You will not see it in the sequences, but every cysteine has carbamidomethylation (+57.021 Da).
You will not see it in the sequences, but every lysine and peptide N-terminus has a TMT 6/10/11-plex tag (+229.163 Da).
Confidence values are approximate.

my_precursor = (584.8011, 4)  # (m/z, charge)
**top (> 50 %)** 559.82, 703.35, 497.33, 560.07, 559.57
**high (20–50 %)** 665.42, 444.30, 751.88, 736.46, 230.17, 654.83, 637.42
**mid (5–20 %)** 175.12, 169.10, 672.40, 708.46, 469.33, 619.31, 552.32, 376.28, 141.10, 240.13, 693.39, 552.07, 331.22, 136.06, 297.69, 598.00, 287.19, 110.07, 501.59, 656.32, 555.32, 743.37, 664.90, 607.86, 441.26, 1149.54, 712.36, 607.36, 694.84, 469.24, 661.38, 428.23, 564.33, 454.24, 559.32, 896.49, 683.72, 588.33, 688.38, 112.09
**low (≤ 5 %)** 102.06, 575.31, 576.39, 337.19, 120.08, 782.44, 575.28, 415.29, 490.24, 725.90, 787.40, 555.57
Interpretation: GPLPAAPPAAPERQPS[+79.9663]WER - firm
Modified residues: phosphorylation on S16
Chemical formula: C99[13C]4H160N28[15N]O31P
Monoisotopic mass: 2335.1677 Da
Explained intensity: 46%
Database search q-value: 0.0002
From protein: Reticulon-4 (Rtn4, Q9JK11)
Stretches of unproven order: P2-L3, P4-A5, P7-S16, W17-E18
Interpreted peaks: y1 = 175.12 | y3 = 490.24 | b1 = 287.19 | b3 = 497.33 | b5 = 665.42 | b6 = 736.46 | y5-H3PO4 = 656.32 | y10-H3PO4 2+ = 619.31 | y11-H3PO4 2+ = 654.83 | y12-H3PO4 2+ = 703.35 | y13-H3PO4 2+ = 751.88 | y14-H3PO4 2+ = 787.40 | a3 = 469.33 | a5 = 637.42 | a6 = 708.46 | internal PAA = 240.13 | internal PAAP = 337.19 | internal APER = 454.24 | immonium E = 102.06 | immonium R-NH3 = 112.09 | intact tag = 230.17

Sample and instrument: This sample is of Rattus norvegicus origin. Sample details: strain: INS-1E; material: cell lysate; medium: Krebs-Ringer bicarbonate HEPES buffer; extract: TiO2 phosphopeptide-enriched; multiplexed conditions: high glucose 16.7 mM and low glucose 2.5 mM at 5, 30 and 60 min. Digested with trypsin. The instrument in this experiment was LTQ Orbitrap Elite.